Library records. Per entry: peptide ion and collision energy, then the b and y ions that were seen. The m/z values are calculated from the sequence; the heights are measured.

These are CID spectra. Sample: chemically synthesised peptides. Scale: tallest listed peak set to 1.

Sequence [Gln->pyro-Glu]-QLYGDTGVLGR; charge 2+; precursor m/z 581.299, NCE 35
[175.119]=0.03 "y1"
[232.140]=0.38 "y2"
[301.685]=0.24 "y6²⁺"
[345.224]=1.00 "y3"
[359.198]=0.01 "y7²⁺"
[387.709]=0.02 "y8²⁺"
[388.187]=0.13 "b3"
[444.293]=0.11 "y4"
[445.208]=0.09 "b4"
[469.241]=0.45 "y9²⁺"
[501.314]=0.42 "y5"
[525.783]=0.04 "y10²⁺"
[560.235]=0.25 "b5"
[602.362]=0.32 "y6"
[661.283]=0.43 "b6"
[717.389]=0.10 "y7"
[718.304]=0.12 "b7"
[774.410]=0.24 "y8"
[817.373]=0.87 "b8"
[930.457]=0.44 "b9"
[937.474]=0.27 "y9"
[987.478]=0.04 "b10"

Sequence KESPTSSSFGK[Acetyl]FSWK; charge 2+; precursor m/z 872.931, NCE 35
[258.145]=0.06 "b2"
[333.192]=0.12 "y2"
[345.177]=0.22 "b3"
[359.174]=0.02 "b7²⁺"
[402.690]=0.03 "b8²⁺"
[420.224]=0.24 "y3"
[442.230]=0.04 "b4"
[471.248]=0.02 "y7²⁺"
[476.225]=0.01 "b9²⁺"
[504.735]=0.04 "b10²⁺"
[514.764]=0.03 "y8²⁺"
[543.277]=0.07 "b5"
[558.280]=0.11 "y9²⁺"
[567.293]=0.45 "y4"
[589.788]=0.04 "b11²⁺"
[601.796]=0.02 "y10²⁺"
[630.309]=0.15 "b6"
[652.320]=0.02 "y11²⁺"
[663.322]=0.04 "b12²⁺"
[700.846]=0.37 "y12²⁺"
[706.838]=0.04 "b13²⁺"
[717.341]=0.22 "b7"
[737.398]=0.13 "y5"
[744.362]=0.36 "y13²⁺"
[794.420]=0.50 "y6"
[799.878]=0.12 "b14²⁺"
[804.373]=0.19 "b8"
[808.883]=0.26 "y14²⁺"
[941.488]=0.33 "y7"
[951.442]=0.19 "b9"
[1008.463]=0.06 "b10"
[1028.520]=0.53 "y8"
[1115.552]=0.53 "y9"
[1178.569]=0.37 "b11"
[1202.584]=0.51 "y10"
[1303.632]=0.15 "y11"
[1325.637]=0.41 "b12"
[1400.684]=1.00 "y12"
[1412.669]=0.33 "b13"
[1487.717]=0.66 "y13"
[1598.749]=0.28 "b14"
[1616.759]=0.30 "y14"

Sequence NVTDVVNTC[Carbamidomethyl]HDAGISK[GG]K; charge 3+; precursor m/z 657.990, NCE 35
[214.119]=0.09 "b2"
[315.166]=0.02 "b3"
[430.193]=0.02 "b4"
[476.283]=0.04 "y3"
[485.259]=0.02 "y8²⁺"
[529.262]=0.04 "b5"
[565.275]=0.02 "y9²⁺"
[589.367]=0.01 "y4"
[615.798]=0.03 "y10²⁺"
[628.330]=0.04 "b6"
[646.388]=0.24 "y5"
[672.820]=0.12 "y11²⁺"
[692.302]=0.02 "b13²⁺"
[717.425]=0.02 "y6"
[722.354]=0.13 "y12²⁺"
[771.888]=0.09 "y13²⁺"
[829.402]=0.19 "y14²⁺"
[879.926]=1.00 "y15²⁺"
[913.429]=0.01 "b16²⁺"
[929.460]=0.02 "y16²⁺"

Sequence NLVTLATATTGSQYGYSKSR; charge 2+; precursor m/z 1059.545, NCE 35
[327.203]=0.10 "b3"
[390.246]=0.07 "y3"
[428.250]=0.05 "b4"
[477.278]=0.29 "y4"
[541.334]=0.10 "b5"
[566.773]=0.05 "y10²⁺"
[612.372]=0.10 "b6"
[617.297]=0.10 "y11²⁺"
[640.341]=0.12 "y5"
[667.820]=0.07 "y12²⁺"
[697.363]=0.43 "y6"
[703.339]=0.07 "y13²⁺"
[713.419]=0.19 "b7"
[753.863]=0.12 "y14²⁺"
[784.456]=0.10 "b8"
[789.381]=0.24 "y15²⁺"
[845.923]=0.19 "y16²⁺"
[860.426]=0.43 "y7"
[885.504]=0.10 "b9"
[896.447]=0.36 "y17²⁺"
[928.973]=0.33 "b18²⁺"
[945.981]=0.43 "y18²⁺"
[972.489]=0.12 "b19²⁺"
[986.552]=0.19 "b10"
[988.485]=0.24 "y8"
[1002.523]=0.36 "y19²⁺"
[1043.573]=0.19 "b11"
[1075.517]=0.31 "y9"
[1130.605]=0.07 "b12"
[1132.538]=0.88 "y10"
[1233.586]=0.79 "y11"
[1258.664]=0.10 "b13"
[1334.634]=1.00 "y12"
[1405.671]=0.83 "y13"
[1421.727]=0.10 "b14"
[1478.749]=0.02 "b15"
[1506.718]=0.93 "y14"
[1577.755]=0.69 "y15"
[1641.812]=0.05 "b16"
[1690.839]=0.12 "y16"
[1791.887]=0.36 "y17"
[1856.939]=0.10 "b18"
[1890.956]=0.07 "y18"
[1943.971]=0.02 "b19"

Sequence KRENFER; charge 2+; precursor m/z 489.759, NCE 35
[175.119]=0.46 "y1"
[304.162]=0.02 "y2"
[338.182]=0.02 "b5²⁺"
[402.704]=0.02 "b6²⁺"
[425.712]=0.05 "y6²⁺"
[451.230]=0.01 "y3"
[675.357]=0.36 "b5"
[694.315]=0.02 "y5"
[804.400]=1.00 "b6"

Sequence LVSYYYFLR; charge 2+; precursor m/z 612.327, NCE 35
[213.160]=0.16 "b2"
[288.203]=0.04 "y2"
[300.192]=0.05 "b3"
[435.271]=0.11 "y3"
[463.255]=0.02 "b4"
[506.250]=0.07 "y7²⁺"
[555.785]=0.06 "y8²⁺"
[598.335]=0.20 "y4"
[626.318]=0.04 "b5"
[761.398]=0.26 "y5"
[789.382]=0.04 "b6"
[924.461]=0.12 "y6"
[936.450]=0.02 "b7"
[1011.493]=1.00 "y7"
[1049.534]=0.03 "b8"
[1110.562]=0.02 "y8"